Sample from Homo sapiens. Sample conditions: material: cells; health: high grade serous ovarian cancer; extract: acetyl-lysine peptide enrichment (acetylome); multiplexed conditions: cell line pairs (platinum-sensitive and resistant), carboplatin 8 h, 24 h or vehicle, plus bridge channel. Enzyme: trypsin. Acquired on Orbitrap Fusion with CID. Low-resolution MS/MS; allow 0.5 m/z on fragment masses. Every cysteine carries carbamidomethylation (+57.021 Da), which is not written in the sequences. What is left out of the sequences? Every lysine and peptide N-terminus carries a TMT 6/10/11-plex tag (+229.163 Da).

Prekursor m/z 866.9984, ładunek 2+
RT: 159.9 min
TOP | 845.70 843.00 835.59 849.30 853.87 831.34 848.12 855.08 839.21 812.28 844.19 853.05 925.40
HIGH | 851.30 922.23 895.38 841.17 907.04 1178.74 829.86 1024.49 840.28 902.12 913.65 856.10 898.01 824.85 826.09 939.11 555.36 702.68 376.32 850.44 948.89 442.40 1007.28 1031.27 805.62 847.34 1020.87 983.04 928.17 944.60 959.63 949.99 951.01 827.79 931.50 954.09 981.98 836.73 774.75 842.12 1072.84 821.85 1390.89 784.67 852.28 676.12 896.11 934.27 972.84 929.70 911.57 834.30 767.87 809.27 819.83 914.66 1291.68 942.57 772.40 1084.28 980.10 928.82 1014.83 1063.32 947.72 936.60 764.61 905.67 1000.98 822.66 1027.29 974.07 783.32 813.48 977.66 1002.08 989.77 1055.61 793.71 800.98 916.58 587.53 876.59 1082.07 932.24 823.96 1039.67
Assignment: LVIFWALNEGVSR
Probability correct: 0.90
Next best: none
PTMs: only the fixed ones
Chemical formula: C79[13C]4H130N19[15N]O20
Calculated mass: 1731.9875 Da
Protein match: E3 ubiquitin-protein ligase TRIP12 (TRIP12, Q14669)
Organism: Homo sapiens
Assigned peaks:
- 1178.74: y10
- 1291.68: y11
- 1390.89: y12
- 442.40: b2
- 555.36: b3
- 959.63: b6
- 1072.84: b7